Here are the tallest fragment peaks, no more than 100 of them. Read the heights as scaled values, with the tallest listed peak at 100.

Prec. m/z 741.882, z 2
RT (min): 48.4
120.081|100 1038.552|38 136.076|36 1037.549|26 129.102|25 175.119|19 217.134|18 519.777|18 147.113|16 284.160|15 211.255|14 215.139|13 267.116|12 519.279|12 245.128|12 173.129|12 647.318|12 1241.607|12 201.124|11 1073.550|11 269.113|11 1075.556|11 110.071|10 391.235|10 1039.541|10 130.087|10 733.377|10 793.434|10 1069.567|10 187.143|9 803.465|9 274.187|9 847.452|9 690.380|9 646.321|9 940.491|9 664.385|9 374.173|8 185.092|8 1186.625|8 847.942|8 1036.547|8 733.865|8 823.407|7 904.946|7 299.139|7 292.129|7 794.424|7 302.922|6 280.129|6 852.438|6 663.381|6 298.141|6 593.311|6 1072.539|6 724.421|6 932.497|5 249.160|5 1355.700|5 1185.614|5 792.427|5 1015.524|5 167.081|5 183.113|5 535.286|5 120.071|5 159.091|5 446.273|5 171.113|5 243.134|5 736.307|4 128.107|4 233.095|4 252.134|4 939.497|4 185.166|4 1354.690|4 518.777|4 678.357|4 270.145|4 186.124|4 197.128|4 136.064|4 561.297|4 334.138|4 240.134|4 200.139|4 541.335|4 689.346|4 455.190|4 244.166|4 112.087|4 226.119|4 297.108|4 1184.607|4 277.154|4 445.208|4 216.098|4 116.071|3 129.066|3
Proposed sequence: QLGDHELSLSEVR
Conf.: 90%
PTMs: none
Formula: C62H103N19O23
Calculated mass: 1481.7474 Da
Cleavages seen: 9 of 12
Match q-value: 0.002
Source protein: DnaJ homolog subfamily C member 3 (DNAJC3, Q13217)
Location: 234-246
Assignments:
- 110.071: H immonium
- 112.087: R-NH3 immonium
- 175.119: y1
- 274.187: y2
- 535.286: y9^2+
- 646.321: b12-NH3^2+
- 690.380: y6
- 733.377: prec-NH3^2+
- 803.465: y7
- 932.497: y8
- 1069.567: y9
- 1184.607: y10
- 1241.607: y11
- 1354.690: y12
- 1355.700: y12 M+1

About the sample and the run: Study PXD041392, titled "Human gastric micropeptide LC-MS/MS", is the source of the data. Species: Homo sapiens. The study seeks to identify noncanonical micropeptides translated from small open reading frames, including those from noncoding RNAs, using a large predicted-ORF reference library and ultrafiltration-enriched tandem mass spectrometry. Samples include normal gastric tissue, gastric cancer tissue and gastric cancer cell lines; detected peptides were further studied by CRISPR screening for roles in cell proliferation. The sample: extract: 3-10 kDa ultrafiltration fraction. Proteolysis was carried out with trypsin. The mass spectrometer used was Orbitrap Fusion Lumos, with HCD as the fragmentation method.